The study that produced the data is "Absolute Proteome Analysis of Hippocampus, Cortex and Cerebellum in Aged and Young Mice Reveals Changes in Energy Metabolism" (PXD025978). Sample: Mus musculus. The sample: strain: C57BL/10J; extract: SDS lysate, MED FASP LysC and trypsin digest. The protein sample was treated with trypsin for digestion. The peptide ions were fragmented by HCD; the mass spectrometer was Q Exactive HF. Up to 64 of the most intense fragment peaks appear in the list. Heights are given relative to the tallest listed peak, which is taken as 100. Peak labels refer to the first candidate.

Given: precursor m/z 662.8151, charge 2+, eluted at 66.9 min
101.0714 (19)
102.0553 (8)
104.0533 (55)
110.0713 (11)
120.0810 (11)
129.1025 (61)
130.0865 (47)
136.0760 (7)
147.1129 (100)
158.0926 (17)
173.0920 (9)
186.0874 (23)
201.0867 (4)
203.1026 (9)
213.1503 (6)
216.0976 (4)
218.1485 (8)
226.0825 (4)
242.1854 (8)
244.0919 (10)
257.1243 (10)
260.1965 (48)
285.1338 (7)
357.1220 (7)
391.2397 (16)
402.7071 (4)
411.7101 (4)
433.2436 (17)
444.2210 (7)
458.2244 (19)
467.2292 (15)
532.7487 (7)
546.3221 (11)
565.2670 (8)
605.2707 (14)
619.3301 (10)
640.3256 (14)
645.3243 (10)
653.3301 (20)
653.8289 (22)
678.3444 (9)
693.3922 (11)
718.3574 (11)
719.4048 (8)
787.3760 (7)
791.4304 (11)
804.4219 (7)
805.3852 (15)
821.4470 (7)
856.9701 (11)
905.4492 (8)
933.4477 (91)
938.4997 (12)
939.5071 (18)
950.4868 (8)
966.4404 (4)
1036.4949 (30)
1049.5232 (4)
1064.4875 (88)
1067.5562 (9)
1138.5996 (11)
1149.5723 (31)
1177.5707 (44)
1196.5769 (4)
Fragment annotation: immonium Q at 101.0714, a1 at 102.0553, immonium M at 104.0533, immonium F at 120.0810, y1-H2O at 129.1025, y1-NH3 at 130.0865, y1 at 147.1129, a2 at 216.0976, y2 at 218.1485, b2-H2O at 226.0825, b2 at 244.0919, b3-H2O at 357.1220, y4 at 433.2436, y8-NH3++ at 467.2292, y9-NH3++ at 532.7487, y5 at 546.3221, y6 at 693.3922, y7-NH3 at 804.4219, y7 at 821.4470, y8 at 950.4868, y9-NH3 at 1064.4875, y10-H2O at 1177.5707
Interpretation: ENMEQFISQAK, 99%
Calculated monoisotopic mass: 1323.6129 Da
Precursor error: +2.1 ppm
Matched intensity: 48%
Bonds covered: 8 of 10
Organism: Mus musculus
Further peaks fit a co-eluting peptide: TTMRDLSQMLK/2 at m/z 662.34, with b2 at 203.1026, y2 at 260.1965, b5 at 605.2707, b6 at 718.3574, y6 at 719.4048, b7 at 805.3852, b8 at 933.4477